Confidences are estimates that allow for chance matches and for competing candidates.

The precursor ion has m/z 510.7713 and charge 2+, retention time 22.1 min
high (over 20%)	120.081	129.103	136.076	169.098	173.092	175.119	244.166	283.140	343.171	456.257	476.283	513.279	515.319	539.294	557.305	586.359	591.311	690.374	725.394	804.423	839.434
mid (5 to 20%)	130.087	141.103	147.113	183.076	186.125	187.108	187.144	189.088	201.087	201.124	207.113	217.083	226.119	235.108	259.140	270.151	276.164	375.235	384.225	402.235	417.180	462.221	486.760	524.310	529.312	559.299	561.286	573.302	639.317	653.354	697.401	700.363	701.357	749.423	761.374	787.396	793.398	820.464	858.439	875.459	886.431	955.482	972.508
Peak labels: y1 (147.113); y2 (244.166); y4 (402.235); y5 (515.319); y6 (586.359); y7 (749.423); y8 (820.464); b2 (201.087); y1-H2O (129.103); y1-NH3 (130.087); y4-H2O (384.225); b2-H2O (183.076); b4-H2O (417.180); a2 (173.092); immonium Y (136.076)
Leading candidate: EAAYALGTPK
How sure: confident
Modifications: none | Chemical formula: C46H73N11O15 | Calculated monoisotopic mass: 1019.5288 Da | Error: -0.7 ppm | Matched intensity: 24% | Measured neutral mass: 1019.528 Da | Order not fixed by the main ion series: E1-A2, G7-T8

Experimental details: The protein sample was treated with trypsin for digestion. Data were collected with HCD fragmentation on LTQ Orbitrap Elite.